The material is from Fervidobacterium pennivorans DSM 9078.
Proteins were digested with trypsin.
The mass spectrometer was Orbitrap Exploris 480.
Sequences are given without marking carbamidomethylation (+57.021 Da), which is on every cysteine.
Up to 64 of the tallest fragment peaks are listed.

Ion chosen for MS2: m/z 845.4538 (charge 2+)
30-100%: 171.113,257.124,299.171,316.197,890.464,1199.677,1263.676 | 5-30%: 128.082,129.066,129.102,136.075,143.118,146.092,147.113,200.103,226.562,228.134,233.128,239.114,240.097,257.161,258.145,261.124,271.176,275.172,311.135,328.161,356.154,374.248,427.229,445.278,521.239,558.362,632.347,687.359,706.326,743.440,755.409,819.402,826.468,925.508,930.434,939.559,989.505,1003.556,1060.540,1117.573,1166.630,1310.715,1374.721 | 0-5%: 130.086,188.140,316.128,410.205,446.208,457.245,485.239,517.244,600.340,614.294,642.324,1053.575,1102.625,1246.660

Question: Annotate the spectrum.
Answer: y1 at 147.113, y2 at 275.172, y4 at 445.278, y5 at 558.362, y7 at 743.440, y8 at 890.464, y9 at 1003.556, y10 at 1166.630, y11 at 1263.676, y11++ at 632.347, b2 at 171.113, b3 at 299.171, b4 at 427.229, y1-H2O at 129.102, y1-NH3 at 130.086, y2-H2O at 257.161, y2-NH3 at 258.145, y9-CH4SO at 939.559, y10-CH4SO at 1102.625, y11-CH4SO at 1199.677, y11-NH3 at 1246.660, y11-CH4SO++ at 600.340, y12-NH3 at 1374.721, b4-NH3 at 410.205, b8-NH3 at 930.434, a2 at 143.118, a3 at 271.176, AQ internal at 200.103, VQ internal at 228.134, PY-CO internal at 233.128, QQ internal at 257.124, PY internal at 261.124, AQQ internal at 328.161, LM(+15.99)GQ internal at 446.208, QQPY internal at 517.244, PYLM(+15.99) internal at 521.239, PYLM(+15.99)GQ internal at 706.326, Imm-Y at 136.075

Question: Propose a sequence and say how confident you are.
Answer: VAQQPYLM(+15.99)GQLAVQK (very strong)

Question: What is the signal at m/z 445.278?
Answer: The annotation at m/z 445.278 is y4, which stands for the last 4 residues (AVQK), charge 1+.

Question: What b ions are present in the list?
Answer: b2, b3 and b4.

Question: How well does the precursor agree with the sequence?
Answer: That is an error of +0.6 ppm, since the calculated m/z is 845.4533.